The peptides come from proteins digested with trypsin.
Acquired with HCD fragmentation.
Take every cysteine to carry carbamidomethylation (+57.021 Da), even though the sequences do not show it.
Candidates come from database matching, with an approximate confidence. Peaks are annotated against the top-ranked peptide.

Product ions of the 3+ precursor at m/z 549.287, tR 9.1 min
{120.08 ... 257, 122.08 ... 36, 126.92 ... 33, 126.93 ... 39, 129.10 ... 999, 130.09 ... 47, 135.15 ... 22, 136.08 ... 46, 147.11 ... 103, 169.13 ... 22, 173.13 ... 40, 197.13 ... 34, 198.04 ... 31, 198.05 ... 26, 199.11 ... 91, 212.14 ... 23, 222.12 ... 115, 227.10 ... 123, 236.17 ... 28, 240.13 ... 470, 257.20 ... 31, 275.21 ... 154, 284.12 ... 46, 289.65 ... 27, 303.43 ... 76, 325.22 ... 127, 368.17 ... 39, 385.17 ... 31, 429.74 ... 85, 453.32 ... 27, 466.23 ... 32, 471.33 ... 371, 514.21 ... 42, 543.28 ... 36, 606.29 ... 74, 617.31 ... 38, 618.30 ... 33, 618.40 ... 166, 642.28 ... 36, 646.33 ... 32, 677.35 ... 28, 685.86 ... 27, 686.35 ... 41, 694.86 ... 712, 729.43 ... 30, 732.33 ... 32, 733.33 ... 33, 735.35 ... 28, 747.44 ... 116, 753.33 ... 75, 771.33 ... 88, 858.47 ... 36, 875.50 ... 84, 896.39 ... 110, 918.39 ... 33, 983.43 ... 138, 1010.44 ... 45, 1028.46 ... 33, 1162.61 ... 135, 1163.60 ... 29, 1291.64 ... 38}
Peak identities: y1-18 129.10, y12(2+) 694.86, b2-18 240.13, y4 471.33, imm. F 120.08, y5 618.40, y2 275.21, y10 1162.61, int. PVK 325.22, int. PE 227.10, y6 747.44, y1 147.11, int. PE-28 199.11, y7-17(2+) 429.74, y7 875.50, b7-18 753.33, y1-17 130.09, int. PEG 284.12, b9-18 1010.44, int. PEGTE 514.21, y12-18(2+) iso1 686.35, y11 1291.64, y7-17 858.47, p-18(3+) 543.28, int. PV 197.13, b9 1028.46, b4-18 466.23, y11(2+) 646.33, int. PEGT 385.17, y2-18 257.20, y6-18 729.43, y4(2+) 236.17, y4-18 453.32, y12-18(2+) 685.86, int. PV-28 169.13
Best hit: EKPEGTEQEFPVKK
Confidence: 0.99
Calculated mass: 1644.8359 Da
Share of listed intensity explained: 79%
Cleavages seen: 9 of 13
Stretches of unproven order: E1-K2, G5-E7, P11-V12